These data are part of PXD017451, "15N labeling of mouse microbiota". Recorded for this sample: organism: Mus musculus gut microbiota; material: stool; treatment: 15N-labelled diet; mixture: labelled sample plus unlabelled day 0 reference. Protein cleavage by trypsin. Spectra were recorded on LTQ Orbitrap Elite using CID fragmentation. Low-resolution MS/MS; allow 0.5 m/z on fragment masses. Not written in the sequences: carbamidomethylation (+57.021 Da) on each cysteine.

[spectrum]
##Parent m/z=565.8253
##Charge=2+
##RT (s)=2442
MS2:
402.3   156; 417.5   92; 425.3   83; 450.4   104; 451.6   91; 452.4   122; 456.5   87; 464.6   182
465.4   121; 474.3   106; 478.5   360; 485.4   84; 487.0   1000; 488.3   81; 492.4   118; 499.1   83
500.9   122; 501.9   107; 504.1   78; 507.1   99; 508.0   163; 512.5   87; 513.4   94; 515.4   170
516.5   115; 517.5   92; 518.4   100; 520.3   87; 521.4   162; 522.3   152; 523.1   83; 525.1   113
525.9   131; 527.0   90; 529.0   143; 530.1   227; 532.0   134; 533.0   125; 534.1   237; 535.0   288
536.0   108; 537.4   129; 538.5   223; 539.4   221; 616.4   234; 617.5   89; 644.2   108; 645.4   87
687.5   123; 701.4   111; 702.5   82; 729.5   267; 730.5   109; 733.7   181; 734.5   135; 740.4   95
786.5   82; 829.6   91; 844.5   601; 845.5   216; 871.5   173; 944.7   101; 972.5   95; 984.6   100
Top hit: SAKDIENLIK
Chance of being right: 99%
Matched intensity: 34% | Backbone bonds with an ion: 6 of 9 | Neutral mass: 1129.636 Da | Termini: one end was not made by the enzyme
Annotation:
616.4 y_5
729.5 y_6
844.5 y_7
972.5 y_8
487.0 y_8²⁺
402.3 b_4
515.4 b_5
871.5 b_8
984.6 b_9
740.4 b_7-H2O
617.5 y_5 iso1
730.5 y_6 iso1
845.5 y_7 iso1